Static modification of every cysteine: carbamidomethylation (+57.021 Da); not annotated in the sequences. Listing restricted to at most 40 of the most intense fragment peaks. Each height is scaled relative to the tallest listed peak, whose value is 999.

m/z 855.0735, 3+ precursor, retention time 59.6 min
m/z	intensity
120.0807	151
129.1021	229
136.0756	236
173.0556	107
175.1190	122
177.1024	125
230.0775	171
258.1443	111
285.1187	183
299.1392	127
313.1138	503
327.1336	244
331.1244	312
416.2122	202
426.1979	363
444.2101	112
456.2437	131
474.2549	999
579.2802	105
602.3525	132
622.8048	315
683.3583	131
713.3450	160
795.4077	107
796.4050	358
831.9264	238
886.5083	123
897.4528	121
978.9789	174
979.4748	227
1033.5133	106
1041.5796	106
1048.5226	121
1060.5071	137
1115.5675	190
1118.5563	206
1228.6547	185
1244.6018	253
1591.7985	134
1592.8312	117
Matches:
#1 N(+0.98)GGTLYYMAPEHLNDVNAKPTEK, probability 99%
Modified residues: deamidation on N1
Monoisotopic mass: 2562.2061 Da
Mass error: -2.9 ppm
Bonds covered: 14 of 22
Source protein: Receptor-interacting serine/threonine-protein kinase 1 (RIPK1, Q13546)
Fragment ions: y1-18 at 129.10; imm Y at 136.08; b2 at 173.06; b3 at 230.08; y2-18 at 258.14; int YY-28 at 299.14; b4-18 at 313.11; int YY at 327.13; b4 at 331.12; a5 at 416.21; b5-18 at 426.20; b5 at 444.21; y4-18 at 456.24; y4 at 474.25; y5 at 602.35; y12^2 at 683.36; y14^2 at 796.41; y15^2 at 831.93; y8 at 886.51; y16^2 at 897.45; y17^2 at 978.98; y17^2 13C at 979.47; y18^2 at 1060.51; y10 at 1115.57; y11 at 1228.65; y14 at 1591.80

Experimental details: The sample material stems from Homo sapiens. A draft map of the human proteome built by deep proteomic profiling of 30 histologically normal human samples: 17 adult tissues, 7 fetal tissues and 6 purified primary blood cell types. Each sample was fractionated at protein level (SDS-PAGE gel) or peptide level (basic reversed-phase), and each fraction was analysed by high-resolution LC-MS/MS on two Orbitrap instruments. Experimental condition: clinical group: histologically normal; time: adult; material: CD8+ T cells; extract: SDS-PAGE gel protein fractionation; method: gel fractionation, LTQ Orbitrap Elite; fraction: 11. Digestion was done with trypsin. Frag. method: HCD.